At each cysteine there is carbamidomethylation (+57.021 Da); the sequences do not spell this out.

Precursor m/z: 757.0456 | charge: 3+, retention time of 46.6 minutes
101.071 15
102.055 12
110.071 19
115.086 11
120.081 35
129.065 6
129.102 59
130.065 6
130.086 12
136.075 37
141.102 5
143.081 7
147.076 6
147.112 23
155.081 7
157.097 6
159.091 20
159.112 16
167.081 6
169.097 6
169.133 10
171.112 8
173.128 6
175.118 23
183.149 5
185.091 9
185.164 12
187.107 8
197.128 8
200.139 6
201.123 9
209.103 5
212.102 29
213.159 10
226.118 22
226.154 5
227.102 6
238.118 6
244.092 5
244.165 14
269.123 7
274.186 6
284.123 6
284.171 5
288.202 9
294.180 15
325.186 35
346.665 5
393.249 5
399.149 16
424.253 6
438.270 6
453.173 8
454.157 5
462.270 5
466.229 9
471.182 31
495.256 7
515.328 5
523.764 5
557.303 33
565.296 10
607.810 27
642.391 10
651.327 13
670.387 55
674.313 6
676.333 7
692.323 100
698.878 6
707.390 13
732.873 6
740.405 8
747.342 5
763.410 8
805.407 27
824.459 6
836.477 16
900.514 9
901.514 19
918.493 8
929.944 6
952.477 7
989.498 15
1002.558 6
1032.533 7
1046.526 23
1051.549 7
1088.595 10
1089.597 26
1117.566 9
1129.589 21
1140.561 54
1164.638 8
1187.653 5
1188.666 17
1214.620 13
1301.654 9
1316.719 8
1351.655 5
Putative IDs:
1. GRTLEIPGNSDPNIIPEGDFK (0.90)
Mods: none
Error: -10.4 ppm
Matched intensity: 46%
Bond coverage: 11 of 20
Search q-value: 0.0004
Explained peaks: imm E at 102.055; imm F at 120.081; y1-H2O at 129.102; y1-NH3 at 130.086; y1 at 147.112; internal PGN at 269.123; internal PEG at 284.123; y2 at 294.180; internal PNI at 325.186; y6^2 at 346.665; internal PEGD at 399.149; internal PNII at 438.270; y4 at 466.229; internal PGNSD at 471.182; b5 at 557.303; y10^2 at 565.296; a6 at 642.391; b6 at 670.387; y6-H2O at 674.313; b13^2 at 676.333; y6 at 692.323; b14^2 at 732.873; y7 at 805.407; b8 at 824.459; y8 at 918.493; y9 at 1032.533; y10 at 1129.589; b11 at 1140.561; b13 at 1351.655
Probably mixed in: VLSPAGPEAQFELR [z=2] - y1 at 175.118; b2 at 213.159; y2 at 288.202; y6 at 763.410; y8 at 989.498; y9 at 1046.526; y10 at 1117.566; y11 at 1214.620

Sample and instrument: The proteins had been digested by trypsin. Run on Q Exactive HF-X.